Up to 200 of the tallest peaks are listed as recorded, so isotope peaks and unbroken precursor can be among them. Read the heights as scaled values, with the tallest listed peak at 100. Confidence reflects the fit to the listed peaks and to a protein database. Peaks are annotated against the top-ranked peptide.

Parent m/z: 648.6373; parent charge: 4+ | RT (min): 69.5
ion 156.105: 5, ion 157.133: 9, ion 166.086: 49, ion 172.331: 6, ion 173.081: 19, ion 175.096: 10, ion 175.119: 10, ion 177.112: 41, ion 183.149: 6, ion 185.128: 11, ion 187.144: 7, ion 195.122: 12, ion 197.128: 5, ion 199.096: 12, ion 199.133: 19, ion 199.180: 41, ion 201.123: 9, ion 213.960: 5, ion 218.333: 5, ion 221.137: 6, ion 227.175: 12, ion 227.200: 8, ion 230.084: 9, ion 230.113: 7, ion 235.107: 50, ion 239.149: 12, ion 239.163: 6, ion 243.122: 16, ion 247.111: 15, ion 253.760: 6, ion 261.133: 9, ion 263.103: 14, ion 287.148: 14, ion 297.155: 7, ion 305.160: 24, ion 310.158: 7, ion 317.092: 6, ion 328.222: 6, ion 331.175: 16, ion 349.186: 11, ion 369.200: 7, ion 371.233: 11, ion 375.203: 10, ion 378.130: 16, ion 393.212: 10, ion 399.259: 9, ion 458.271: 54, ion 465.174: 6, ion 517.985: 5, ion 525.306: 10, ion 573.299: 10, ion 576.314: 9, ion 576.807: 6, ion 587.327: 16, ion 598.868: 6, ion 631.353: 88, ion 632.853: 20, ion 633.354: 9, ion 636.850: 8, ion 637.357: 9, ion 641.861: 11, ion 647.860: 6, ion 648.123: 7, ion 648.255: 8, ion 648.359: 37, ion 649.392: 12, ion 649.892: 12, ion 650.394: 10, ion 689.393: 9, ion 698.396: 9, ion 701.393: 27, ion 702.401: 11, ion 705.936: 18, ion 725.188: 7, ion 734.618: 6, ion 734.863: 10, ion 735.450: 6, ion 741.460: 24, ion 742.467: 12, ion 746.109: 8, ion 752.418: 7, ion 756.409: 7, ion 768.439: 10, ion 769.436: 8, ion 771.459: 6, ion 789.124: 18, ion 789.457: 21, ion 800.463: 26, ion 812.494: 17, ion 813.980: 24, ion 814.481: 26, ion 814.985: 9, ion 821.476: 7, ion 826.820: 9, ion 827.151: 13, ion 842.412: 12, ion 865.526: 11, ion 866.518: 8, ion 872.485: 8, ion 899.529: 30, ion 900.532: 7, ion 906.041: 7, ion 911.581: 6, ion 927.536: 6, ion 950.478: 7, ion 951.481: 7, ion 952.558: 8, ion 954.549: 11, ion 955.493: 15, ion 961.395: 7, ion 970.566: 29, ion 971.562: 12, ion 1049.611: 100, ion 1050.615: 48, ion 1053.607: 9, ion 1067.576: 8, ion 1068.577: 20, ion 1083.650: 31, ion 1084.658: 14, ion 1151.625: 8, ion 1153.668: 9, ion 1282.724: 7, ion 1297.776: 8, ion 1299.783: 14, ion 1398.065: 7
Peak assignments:
ion	m/z
y1	175.119
a2	199.180
b2	227.175
a3	328.222
int TLLA	399.259
y4	458.271
y5	573.299
y11++	598.868
b13-H2O++	689.393
b13++	698.396
y6	701.393
y6 isotope	702.401
y13++	705.936
y21+++	746.109
y22+++	789.124
y22+++ isotope	789.457
y7	800.463
y23+++	826.820
y23+++ isotope	827.151
y8	899.529
y8 isotope	900.532
y9-H2O	952.558
y9	970.566
y9 isotope	971.562
b10	1068.577
y10	1083.650
y10 isotope	1084.658
y12	1297.776
Candidate: ILENLRGGTNIITLLAVVKDPVSR (prob. 99%)
Modified residues: none
Chemical formula: C115H203N33O34
Calculated mass: 2590.5170 Da
Precursor error: +1.2 ppm
Share of listed intensity explained: 27%
Bonds covered: 15 of 23
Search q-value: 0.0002
Organism: Drosophila melanogaster
Precursor neutral mass: 2590.520 Da

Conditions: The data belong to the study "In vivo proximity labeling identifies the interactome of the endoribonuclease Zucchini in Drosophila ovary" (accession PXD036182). The sample comes from Drosophila melanogaster. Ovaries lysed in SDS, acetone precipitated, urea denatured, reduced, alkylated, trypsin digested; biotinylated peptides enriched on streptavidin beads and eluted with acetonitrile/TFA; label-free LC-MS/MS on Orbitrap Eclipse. Sample conditions: material: ovary; extract: streptavidin-enriched biotinylated peptides. Protein cleavage by trypsin. Instrument used: Orbitrap Eclipse. Fragmentation used: HCD.